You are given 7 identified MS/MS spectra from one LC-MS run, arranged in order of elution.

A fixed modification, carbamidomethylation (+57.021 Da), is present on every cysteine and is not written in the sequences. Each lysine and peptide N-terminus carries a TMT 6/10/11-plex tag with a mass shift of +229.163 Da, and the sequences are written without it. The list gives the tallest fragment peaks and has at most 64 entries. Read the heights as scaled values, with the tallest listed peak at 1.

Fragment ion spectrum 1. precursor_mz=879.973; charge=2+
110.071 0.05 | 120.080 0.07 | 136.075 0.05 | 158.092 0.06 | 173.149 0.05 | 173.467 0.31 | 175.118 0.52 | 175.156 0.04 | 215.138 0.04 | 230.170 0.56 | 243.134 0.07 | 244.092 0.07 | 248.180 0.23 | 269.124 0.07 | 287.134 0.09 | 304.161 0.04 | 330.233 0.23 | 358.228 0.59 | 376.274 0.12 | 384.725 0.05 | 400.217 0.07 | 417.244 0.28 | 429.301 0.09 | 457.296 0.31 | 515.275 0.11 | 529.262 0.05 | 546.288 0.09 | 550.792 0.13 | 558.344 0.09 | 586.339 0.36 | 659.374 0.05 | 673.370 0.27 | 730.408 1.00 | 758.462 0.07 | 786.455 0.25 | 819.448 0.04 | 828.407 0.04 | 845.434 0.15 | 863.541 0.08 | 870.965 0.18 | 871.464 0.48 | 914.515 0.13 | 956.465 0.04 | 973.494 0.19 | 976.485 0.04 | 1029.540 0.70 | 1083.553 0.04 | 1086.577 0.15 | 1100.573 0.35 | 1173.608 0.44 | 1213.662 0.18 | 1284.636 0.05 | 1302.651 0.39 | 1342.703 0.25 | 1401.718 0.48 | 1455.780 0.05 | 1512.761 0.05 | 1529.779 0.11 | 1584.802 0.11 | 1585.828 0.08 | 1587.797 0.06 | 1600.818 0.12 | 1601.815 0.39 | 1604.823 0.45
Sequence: QVESLQDAIELER
Posterior probability: 99%
Lower-ranked matches: n/a
Elemental formula: C72[13C]4H128N19[15N]O27; Monoisotopic mass: 1757.9362 Da; Explained intensity: 77%; Bonds covered: 12 of 12; Source protein: SWI5-dependent HO expression protein 3 (CTHT_0073240, G0SHS9)
Identified fragments: {"158.092": "y1-NH3+", "175.118": "y1+", "215.138": "internal IE-CO", "230.170": "tag ion", "243.134": "internal IE", "244.092": "internal QD", "287.134": "y2-NH3+", "304.161": "y2+", "330.233": "a1+", "358.228": "b1+", "400.217": "y3-NH3+", "417.244": "y3+", "429.301": "a2+", "457.296": "b2+", "529.262": "y4-NH3+", "546.288": "y4+", "558.344": "a3+", "586.339": "b3+", "659.374": "y5+", "673.370": "b4+", "730.408": "y6+", "758.462": "a5+", "786.455": "b5+", "828.407": "y7-NH3+", "845.434": "y7+", "870.965": "p-H2O++", "871.464": "p-NH3++", "914.515": "b6+", "956.465": "y8-NH3+", "973.494": "y8+", "1029.540": "b7+", "1083.553": "b8-NH3+", "1086.577": "y9+", "1100.573": "b8+", "1173.608": "y10+", "1213.662": "b9+", "1284.636": "y11-H2O+", "1302.651": "y11+", "1342.703": "b10+", "1401.718": "y12+", "1455.780": "b11+"}

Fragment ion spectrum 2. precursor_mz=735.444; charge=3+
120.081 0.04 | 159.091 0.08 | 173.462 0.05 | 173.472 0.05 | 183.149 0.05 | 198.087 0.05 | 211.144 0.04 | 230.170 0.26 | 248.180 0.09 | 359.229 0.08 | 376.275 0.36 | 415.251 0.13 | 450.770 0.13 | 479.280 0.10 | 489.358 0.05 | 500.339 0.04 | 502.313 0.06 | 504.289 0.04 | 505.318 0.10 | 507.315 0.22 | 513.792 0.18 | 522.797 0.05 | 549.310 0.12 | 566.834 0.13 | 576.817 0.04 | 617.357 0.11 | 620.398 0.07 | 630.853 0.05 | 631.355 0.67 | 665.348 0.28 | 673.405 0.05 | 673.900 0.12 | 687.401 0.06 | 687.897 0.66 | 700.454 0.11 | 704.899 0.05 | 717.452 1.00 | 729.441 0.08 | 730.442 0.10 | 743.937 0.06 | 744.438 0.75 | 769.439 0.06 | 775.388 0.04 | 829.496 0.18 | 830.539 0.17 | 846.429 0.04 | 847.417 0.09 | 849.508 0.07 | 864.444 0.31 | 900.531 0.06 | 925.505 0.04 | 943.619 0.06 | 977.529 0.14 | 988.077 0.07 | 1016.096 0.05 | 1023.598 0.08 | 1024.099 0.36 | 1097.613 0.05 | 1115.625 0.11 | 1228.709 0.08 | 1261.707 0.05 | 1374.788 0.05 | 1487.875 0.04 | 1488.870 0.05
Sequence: SSIKEEEILPIMK
Posterior probability: 99%
Lower-ranked matches: n/a
Elemental formula: C91[13C]12H177N18[15N]3O28S; Monoisotopic mass: 2203.3106 Da; Explained intensity: 56%; Bonds covered: 8 of 12; Source protein: Sulfite reductase [NADPH] subunit beta (CTHT_0039450, G0S4A2)
Identified fragments: {"183.149": "internal LP-CO", "211.144": "internal LP", "230.170": "tag ion", "359.229": "y4++", "376.275": "y1+", "502.313": "b5++", "507.315": "y2+", "566.834": "b6++", "620.398": "y3+", "631.355": "b7++", "687.897": "b8++", "717.452": "y4+", "729.441": "p-H2O+++", "744.438": "b9++", "830.539": "y5+", "849.508": "b11++", "943.619": "y6+", "1115.625": "b6-NH3+", "1261.707": "b7+", "1374.788": "b8+", "1487.875": "b9+", "1488.870": "b9+ iso1"}

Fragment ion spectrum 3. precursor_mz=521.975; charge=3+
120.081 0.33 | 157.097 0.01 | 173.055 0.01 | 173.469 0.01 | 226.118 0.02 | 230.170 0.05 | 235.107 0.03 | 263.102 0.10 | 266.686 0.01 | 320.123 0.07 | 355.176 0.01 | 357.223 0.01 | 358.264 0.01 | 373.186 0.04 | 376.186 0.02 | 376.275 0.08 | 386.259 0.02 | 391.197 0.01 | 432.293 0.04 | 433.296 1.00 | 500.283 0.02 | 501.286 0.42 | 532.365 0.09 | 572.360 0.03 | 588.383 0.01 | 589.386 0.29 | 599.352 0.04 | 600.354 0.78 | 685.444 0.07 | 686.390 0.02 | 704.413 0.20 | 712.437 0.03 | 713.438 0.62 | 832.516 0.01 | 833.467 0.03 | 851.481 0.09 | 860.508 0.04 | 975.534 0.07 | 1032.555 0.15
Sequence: GVDVIFDGVGK
Posterior probability: 99%
Lower-ranked matches: n/a
Elemental formula: C66[13C]8H120N14[15N]2O20; Monoisotopic mass: 1562.9074 Da; Explained intensity: 94%; Bonds covered: 9 of 10; Source protein: Probable quinone oxidoreductase (CTHT_0037650, G0S805)
Identified fragments: {"120.081": "immonium F", "157.097": "internal GV", "173.055": "internal DG", "230.170": "tag ion", "235.107": "internal FD-CO", "263.102": "internal FD", "266.686": "y3++", "320.123": "internal FDG", "358.264": "a2+", "376.186": "internal IFD", "376.275": "y1+", "386.259": "b2+", "433.296": "y2+", "501.286": "b3+", "532.365": "y3+", "572.360": "y4-NH3+", "589.386": "y4+", "600.354": "b4+", "685.444": "a5+", "704.413": "y5+", "713.438": "b5+", "832.516": "a6+", "833.467": "y6-H2O+", "851.481": "y6+", "860.508": "b6+", "975.534": "b7+", "1032.555": "b8+"}

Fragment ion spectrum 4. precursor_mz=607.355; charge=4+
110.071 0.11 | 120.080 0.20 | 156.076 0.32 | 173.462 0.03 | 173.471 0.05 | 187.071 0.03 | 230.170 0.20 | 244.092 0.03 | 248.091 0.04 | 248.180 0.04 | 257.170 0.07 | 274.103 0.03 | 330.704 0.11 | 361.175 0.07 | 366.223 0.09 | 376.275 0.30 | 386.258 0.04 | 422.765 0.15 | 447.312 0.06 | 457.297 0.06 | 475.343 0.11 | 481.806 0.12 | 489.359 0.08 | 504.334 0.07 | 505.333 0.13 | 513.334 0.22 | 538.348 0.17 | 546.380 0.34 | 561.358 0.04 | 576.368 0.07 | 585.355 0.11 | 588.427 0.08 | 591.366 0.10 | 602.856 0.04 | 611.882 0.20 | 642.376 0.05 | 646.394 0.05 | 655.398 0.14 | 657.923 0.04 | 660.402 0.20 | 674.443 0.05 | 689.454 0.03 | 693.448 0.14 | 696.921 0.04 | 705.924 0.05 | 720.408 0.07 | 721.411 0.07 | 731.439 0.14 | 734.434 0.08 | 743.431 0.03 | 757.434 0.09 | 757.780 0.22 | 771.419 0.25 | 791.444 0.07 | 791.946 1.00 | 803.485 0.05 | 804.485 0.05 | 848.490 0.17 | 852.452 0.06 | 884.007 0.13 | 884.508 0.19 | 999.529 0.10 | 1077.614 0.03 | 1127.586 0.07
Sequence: VKFELFSTGDLAFKH
Posterior probability: 99%
Lower-ranked matches: n/a
Elemental formula: C107[13C]12H183N22[15N]3O28; Monoisotopic mass: 2425.3978 Da; Explained intensity: 59%; Bonds covered: 11 of 14; Source protein: nitric oxide dioxygenase (CTHT_0058780, G0SCY1)
Identified fragments: {"110.071": "immonium H", "120.080": "immonium F", "156.076": "y1+", "230.170": "tag ion", "257.170": "y2++", "274.103": "internal TGD", "330.704": "y3++", "366.223": "y4++", "422.765": "y5++", "481.806": "b4++", "505.333": "internal KF", "513.334": "y2+", "538.348": "b5++", "576.368": "internal AFK", "602.856": "p-H2O++++", "611.882": "b6++", "646.394": "b7-H2O++", "655.398": "b7++", "660.402": "y3+", "689.454": "internal LAFK", "696.921": "b8-H2O++", "705.924": "b8++", "731.439": "y4+", "734.434": "b9++", "757.780": "b14+++", "791.946": "b10++", "848.490": "b11++", "884.007": "b12++"}
Likely co-fragmented peptide: NIQGELDQFGLK (3+), giving y1+ 376.275, b2+ 457.297, y2+ 489.359, y3+ 546.380, b3+ 585.355, b4+ 642.376, y4+ 693.448, b5+ 771.419, b6+ 884.508, b7+ 999.529, b8+ 1127.586

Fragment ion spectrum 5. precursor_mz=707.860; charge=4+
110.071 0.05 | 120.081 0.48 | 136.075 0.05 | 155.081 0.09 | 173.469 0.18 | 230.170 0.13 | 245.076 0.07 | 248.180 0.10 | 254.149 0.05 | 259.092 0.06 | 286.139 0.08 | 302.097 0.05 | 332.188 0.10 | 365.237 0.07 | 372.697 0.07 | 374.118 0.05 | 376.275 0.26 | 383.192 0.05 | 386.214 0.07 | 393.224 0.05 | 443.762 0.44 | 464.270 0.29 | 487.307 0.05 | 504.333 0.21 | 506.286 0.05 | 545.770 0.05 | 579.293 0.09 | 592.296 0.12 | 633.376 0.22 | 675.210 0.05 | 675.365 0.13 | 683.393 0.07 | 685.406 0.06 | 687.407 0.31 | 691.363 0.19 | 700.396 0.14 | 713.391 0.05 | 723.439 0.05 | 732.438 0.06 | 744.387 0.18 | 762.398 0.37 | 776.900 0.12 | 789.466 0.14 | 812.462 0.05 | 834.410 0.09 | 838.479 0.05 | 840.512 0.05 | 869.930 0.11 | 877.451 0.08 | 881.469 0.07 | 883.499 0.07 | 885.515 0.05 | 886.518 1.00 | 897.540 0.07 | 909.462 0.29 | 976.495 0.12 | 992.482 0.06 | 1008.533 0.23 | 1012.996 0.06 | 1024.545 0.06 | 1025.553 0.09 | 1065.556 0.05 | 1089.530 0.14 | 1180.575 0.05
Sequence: AYPNSFVGDEEEDFIPGVEQK
Posterior probability: 90%
Lower-ranked matches: n/a
Elemental formula: C122[13C]8H192N26[15N]2O42; Monoisotopic mass: 2827.3958 Da; Explained intensity: 62%; Bonds covered: 13 of 20; Source protein: Glycogen [starch] synthase (CTHT_0028430, G0S7Q3)
Identified fragments: {"120.081": "immonium F", "136.075": "immonium Y", "155.081": "internal PG", "230.170": "tag ion", "245.076": "internal DE", "254.149": "internal PGV", "259.092": "internal EE", "286.139": "internal GVE", "302.097": "internal GDE", "374.118": "internal DEE", "376.275": "y1+", "383.192": "internal PGVE", "443.762": "y6++", "464.270": "b2+", "487.307": "y2-NH3+", "504.333": "y2+", "633.376": "y3+", "675.365": "b4+", "732.438": "y4+", "744.387": "b5-H2O+", "762.398": "b5+", "789.466": "y5+", "881.469": "a6+", "886.518": "y6+", "909.462": "b6+", "1008.533": "b7+", "1065.556": "b8+", "1180.575": "b9+"}

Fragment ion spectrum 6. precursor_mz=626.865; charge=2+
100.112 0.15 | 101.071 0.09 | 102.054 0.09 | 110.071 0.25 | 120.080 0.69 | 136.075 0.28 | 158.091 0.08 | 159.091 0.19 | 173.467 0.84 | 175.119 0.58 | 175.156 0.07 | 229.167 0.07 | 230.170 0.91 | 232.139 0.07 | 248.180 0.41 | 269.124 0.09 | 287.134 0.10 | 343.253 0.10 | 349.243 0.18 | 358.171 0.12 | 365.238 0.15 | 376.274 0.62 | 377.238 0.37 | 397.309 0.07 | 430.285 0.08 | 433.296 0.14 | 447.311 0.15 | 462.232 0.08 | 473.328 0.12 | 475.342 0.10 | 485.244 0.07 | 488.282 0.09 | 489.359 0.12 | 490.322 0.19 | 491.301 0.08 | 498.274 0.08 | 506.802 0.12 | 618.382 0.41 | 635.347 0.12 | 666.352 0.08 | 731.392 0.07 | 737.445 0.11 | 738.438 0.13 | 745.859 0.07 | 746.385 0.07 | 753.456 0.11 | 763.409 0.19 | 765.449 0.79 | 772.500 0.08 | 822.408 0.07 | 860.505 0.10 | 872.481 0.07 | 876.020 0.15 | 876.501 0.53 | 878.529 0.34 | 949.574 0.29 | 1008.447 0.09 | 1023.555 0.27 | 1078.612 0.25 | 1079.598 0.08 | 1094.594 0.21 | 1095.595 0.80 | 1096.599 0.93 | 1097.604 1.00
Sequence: FIQFIAER
Posterior probability: 99%
Lower-ranked matches: n/a
Elemental formula: C57[13C]4H94N13[15N]O14; Monoisotopic mass: 1251.7178 Da; Explained intensity: 42%; Bonds covered: 7 of 7; Source protein: Putative ARF guanine-nucleotide exchange factor (CTHT_0033970, G0S629)
Identified fragments: {"101.071": "immonium Q", "102.054": "immonium E", "120.080": "immonium F", "158.091": "y1-NH3+", "175.119": "y1+", "230.170": "tag ion", "287.134": "y2-NH3+", "349.243": "a1+", "358.171": "y3-NH3+", "377.238": "b1+", "488.282": "y4+", "490.322": "b2+", "618.382": "b3+", "635.347": "y5+", "746.385": "y6-NH3+", "763.409": "y6+", "765.449": "b4+", "876.501": "y7+", "878.529": "b5+", "949.574": "b6+", "1078.612": "b7+"}

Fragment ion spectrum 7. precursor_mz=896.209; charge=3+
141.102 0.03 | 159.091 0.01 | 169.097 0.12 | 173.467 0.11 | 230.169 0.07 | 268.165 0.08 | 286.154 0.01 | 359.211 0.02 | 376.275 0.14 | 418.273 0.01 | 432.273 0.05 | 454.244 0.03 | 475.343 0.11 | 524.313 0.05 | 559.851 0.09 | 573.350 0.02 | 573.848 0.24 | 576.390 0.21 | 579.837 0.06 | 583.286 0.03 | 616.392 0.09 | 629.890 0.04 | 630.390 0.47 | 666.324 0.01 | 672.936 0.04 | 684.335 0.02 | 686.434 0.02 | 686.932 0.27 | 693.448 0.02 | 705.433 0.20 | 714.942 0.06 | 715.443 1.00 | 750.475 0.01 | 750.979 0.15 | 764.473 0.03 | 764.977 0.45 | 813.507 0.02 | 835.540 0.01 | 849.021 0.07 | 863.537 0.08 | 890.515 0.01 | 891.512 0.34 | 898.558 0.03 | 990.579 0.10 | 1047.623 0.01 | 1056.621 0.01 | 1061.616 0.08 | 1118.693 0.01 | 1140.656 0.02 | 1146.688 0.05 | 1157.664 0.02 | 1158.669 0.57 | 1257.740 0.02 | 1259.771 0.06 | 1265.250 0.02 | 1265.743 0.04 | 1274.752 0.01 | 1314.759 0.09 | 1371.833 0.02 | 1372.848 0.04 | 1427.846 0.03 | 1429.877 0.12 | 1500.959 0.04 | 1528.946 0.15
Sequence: EFKPSVLIGVPAVWETVK
Posterior probability: 99%
Lower-ranked matches: n/a
Elemental formula: C120[13C]12H211N24[15N]3O31; Monoisotopic mass: 2685.6078 Da; Explained intensity: 87%; Bonds covered: 15 of 17; Source protein: AMP-dependent synthetase/ligase domain-containing protein (CTHT_0030170, G0S3P9)
Identified fragments: {"141.102": "internal PA-CO", "159.091": "immonium W", "169.097": "internal PA", "230.169": "tag ion", "268.165": "internal VPA", "286.154": "internal VW", "359.211": "b1+", "376.275": "y1+", "432.273": "b3++", "454.244": "internal PAVW", "475.343": "y2+", "524.313": "b5++", "573.848": "b6++", "576.390": "y3+", "579.837": "y8++", "583.286": "internal PAVWE", "630.390": "b7++", "684.335": "internal PAVWET", "686.932": "b8++", "705.433": "y4+", "715.443": "b9++", "764.977": "b10++", "813.507": "b11++", "835.540": "a3+", "849.021": "b12++", "863.537": "b3+", "891.512": "y5+", "898.558": "b13++", "990.579": "y6+", "1047.623": "b5+", "1061.616": "y7+", "1118.693": "a6+", "1140.656": "y8-H2O+", "1146.688": "b6+", "1158.669": "y8+", "1257.740": "y9+", "1259.771": "b7+", "1314.759": "y10+", "1372.848": "b8+", "1427.846": "y11+", "1429.877": "b9+", "1500.959": "a10+", "1528.946": "b10+"}

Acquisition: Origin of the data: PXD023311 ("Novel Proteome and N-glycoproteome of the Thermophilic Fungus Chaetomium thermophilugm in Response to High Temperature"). This one is from Thermochaetoides thermophila. Enzyme used for proteolysis: trypsin. Data were collected with HCD fragmentation on Q Exactive Plus.